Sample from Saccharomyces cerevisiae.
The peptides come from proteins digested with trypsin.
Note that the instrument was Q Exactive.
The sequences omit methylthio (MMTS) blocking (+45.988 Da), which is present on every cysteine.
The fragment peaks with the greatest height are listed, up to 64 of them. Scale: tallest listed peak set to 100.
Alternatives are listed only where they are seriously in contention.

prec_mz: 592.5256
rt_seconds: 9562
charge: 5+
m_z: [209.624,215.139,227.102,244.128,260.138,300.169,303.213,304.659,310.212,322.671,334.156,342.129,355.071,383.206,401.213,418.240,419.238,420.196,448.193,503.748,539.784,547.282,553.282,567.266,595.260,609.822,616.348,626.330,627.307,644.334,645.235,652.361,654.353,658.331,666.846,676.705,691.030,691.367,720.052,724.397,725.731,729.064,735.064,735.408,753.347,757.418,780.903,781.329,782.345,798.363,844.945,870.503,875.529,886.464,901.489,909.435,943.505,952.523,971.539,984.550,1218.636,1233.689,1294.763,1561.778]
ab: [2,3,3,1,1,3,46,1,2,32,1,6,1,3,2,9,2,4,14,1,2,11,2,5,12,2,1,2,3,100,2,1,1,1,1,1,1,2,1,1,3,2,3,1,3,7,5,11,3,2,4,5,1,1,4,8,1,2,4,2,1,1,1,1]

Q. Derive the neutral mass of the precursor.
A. It is 2957.592 Da, since (m/z − 1.00728) × 5 gives that value.

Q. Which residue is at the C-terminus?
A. Arginine (R)

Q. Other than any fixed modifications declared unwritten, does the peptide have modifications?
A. Yes. On the peptide: cyclisation to pyroglutamate on the N-terminus.

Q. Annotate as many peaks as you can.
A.
303.21 y2
418.24 y3
209.62 y3^2+
547.28 y4
644.33 y5
322.67 y5^2+
757.42 y6
870.50 y7
448.19 b4
595.26 b5
909.44 b7
503.75 b8^2+
553.28 b9^2+
1218.64 b10
609.82 b10^2+
666.85 b11^2+
780.90 b13^2+
844.95 b14^2+
901.49 b15^2+
401.21 y3-17
626.33 y5-18
627.31 y5-17
658.33 b11-17^2+
420.20 a4
567.27 a5
215.14 TL internal
227.10 PE internal
244.13 DK internal
300.17 LW internal
310.21 PVL internal
334.16 FW internal
342.13 PED internal
652.36 PVLNLD internal

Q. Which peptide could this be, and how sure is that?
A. [Gln->pyro-Glu]-QQAHFWKPVLNLDKLWTLIPEDKR (confidence 99%)

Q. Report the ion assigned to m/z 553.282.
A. It is b9^2+ at m/z 553.282: the first 9 residues (QQAHFWKPV), charge 2+.

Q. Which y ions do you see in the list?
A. y2, y3, y4, y5, y6 and y7.